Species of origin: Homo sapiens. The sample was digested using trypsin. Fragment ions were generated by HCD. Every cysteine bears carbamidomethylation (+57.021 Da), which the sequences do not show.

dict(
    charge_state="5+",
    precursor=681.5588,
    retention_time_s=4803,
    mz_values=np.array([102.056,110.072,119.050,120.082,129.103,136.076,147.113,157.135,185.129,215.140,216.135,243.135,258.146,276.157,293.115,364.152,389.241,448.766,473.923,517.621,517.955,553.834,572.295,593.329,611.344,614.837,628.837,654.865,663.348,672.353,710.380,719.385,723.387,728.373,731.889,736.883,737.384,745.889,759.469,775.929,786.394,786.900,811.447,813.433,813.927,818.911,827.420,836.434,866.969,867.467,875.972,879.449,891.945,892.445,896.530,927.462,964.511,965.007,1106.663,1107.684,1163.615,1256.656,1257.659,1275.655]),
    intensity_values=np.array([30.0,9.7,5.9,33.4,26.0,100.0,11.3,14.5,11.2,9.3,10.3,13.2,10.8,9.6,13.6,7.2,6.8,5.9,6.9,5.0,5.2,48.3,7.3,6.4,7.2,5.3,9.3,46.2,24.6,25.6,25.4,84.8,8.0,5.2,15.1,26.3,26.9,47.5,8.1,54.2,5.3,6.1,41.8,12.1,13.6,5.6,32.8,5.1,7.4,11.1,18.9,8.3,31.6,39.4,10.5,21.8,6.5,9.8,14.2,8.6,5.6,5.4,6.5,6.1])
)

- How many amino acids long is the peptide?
  The peptide has 29 residues.

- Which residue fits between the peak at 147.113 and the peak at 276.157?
  That is a gap of 129.044, so it matches glutamate (E) (residue mass 129.043).

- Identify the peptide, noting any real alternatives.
  SKFSLLSQHDISFYEALESDPLHKELLEK (0.99)

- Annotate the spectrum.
  immonium E (102.056), immonium H (110.072), immonium F (120.082), y1-H2O (129.103), immonium Y (136.076), y1 (147.113), internal AL-CO (157.135), internal AL (185.129), internal LE-CO (215.140), b2 (216.135), internal LE (243.135), y2-H2O (258.146), y2 (276.157), internal YE (293.115), internal YEA (364.152), y3 (389.241), y7 2+ (448.766), y13 3+ (517.621), y13 3+ isotope (517.955), y9 2+ (553.834), b10 2+ (572.295), y10 2+ (611.344), b11 2+ (628.837), y11 2+ (654.865), b12-H2O 2+ (663.348), b12 2+ (672.353), y12-H2O 2+ (710.380), y12 2+ (719.385), b13-H2O 2+ (736.883), b13-H2O 2+ isotope (737.384), b13 2+ (745.889), y6 (759.469), y13 2+ (775.929), y14 2+ (811.447), b14-NH3 2+ (818.911), b14 2+ (827.420), y15-H2O 2+ (866.969), y15-H2O 2+ isotope (867.467), y15 2+ (875.972), b15 2+ (891.945), b15 2+ isotope (892.445), y7 (896.530), b16 2+ (927.462), y9 (1106.663)

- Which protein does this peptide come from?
  2',5'-phosphodiesterase 12 (PDE12, Q6L8Q7), residues 389 to 417.

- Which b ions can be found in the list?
  b2, b10, b11, b12, b13, b14, b15 and b16.